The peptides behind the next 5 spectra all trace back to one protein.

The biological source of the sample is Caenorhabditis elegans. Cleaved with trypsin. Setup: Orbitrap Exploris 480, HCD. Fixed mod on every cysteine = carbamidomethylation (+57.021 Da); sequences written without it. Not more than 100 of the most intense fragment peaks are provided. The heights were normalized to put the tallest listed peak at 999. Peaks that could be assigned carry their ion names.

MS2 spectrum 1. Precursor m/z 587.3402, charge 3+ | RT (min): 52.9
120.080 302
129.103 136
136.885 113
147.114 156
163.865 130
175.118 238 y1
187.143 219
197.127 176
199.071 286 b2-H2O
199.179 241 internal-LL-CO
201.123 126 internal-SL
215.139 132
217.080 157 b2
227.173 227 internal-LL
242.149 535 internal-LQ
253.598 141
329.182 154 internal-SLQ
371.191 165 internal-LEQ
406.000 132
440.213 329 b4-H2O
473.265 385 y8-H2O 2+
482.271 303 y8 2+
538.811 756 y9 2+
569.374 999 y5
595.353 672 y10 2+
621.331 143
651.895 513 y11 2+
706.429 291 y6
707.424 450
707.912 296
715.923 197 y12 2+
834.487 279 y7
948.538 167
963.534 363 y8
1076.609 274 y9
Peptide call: ESLQLLLEQHPALLR (99%)

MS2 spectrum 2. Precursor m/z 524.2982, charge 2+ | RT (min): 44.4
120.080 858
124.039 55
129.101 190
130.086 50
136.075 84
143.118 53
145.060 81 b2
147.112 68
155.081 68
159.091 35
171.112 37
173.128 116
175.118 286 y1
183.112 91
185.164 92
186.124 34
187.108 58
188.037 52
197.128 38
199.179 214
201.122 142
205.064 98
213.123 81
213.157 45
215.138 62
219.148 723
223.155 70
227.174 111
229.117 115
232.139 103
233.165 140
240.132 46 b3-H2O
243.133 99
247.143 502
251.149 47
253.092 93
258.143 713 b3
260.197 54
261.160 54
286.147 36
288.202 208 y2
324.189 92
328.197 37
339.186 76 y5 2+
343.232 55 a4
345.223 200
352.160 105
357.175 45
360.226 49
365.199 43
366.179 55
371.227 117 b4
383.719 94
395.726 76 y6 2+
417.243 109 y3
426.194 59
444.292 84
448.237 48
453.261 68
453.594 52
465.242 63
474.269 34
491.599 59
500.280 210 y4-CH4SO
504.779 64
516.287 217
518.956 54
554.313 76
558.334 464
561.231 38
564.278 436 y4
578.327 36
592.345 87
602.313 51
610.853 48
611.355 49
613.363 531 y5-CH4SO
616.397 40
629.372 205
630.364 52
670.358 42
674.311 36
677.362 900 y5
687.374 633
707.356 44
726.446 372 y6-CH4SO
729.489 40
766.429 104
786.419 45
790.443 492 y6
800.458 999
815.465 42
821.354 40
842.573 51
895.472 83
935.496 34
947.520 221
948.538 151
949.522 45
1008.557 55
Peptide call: SGLLLM[+15.9949]ELR (99%)

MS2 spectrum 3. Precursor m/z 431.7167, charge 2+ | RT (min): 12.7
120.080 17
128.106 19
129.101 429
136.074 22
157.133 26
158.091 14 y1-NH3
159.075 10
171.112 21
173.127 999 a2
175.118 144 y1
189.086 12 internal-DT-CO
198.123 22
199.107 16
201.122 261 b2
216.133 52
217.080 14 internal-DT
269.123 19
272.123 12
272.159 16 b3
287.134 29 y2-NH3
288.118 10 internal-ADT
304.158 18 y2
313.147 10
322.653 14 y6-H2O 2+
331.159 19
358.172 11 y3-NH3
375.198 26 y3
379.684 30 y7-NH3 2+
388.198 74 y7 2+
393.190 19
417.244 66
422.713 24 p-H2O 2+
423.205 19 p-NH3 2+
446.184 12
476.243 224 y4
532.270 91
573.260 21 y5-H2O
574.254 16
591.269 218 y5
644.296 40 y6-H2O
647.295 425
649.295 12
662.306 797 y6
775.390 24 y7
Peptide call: SLADTAER (99%)

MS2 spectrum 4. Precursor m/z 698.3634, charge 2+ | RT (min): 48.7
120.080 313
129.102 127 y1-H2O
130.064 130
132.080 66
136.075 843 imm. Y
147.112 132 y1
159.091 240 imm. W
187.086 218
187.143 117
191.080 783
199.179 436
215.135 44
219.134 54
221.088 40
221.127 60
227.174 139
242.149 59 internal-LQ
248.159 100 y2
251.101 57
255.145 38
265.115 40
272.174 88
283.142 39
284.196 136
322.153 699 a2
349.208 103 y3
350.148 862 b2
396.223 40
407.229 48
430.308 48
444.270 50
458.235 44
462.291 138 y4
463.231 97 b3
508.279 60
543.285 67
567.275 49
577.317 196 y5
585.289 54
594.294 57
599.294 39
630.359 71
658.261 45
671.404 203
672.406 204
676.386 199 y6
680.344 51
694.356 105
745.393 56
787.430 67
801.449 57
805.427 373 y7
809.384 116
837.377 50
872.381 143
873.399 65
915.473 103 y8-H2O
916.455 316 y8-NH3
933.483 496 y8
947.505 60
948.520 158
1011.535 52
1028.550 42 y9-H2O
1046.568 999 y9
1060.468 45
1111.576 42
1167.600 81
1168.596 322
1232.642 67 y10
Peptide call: YWLQEVDLTTK (99%)

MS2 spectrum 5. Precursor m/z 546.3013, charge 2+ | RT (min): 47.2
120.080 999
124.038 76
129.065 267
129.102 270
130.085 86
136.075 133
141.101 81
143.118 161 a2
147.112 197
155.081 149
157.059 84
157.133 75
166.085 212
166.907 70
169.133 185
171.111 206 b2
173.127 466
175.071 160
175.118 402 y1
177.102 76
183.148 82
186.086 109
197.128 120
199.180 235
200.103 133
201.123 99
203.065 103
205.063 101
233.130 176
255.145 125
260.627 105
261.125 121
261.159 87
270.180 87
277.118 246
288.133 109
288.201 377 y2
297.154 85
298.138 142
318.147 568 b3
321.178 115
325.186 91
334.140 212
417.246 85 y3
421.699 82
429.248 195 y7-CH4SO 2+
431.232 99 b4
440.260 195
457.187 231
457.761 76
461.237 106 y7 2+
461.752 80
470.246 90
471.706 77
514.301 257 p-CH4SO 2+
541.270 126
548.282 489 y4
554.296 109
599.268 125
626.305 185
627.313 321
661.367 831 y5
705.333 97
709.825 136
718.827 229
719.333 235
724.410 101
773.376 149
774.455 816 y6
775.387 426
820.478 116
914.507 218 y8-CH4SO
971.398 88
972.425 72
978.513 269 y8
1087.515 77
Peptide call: LGM[+15.9949]ILMELR (99%)

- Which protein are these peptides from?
  NADAR domain-containing protein (sna-3, Q9GYR5).

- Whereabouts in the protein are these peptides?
  SGLLLMELR (393-401), ESLQLLLEQHPALLR (525-539), YWLQEVDLTTK (573-583), LGMILMELR (605-613), SLADTAER (766-773).

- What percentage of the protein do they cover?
  52 of 937 residues covered (6%).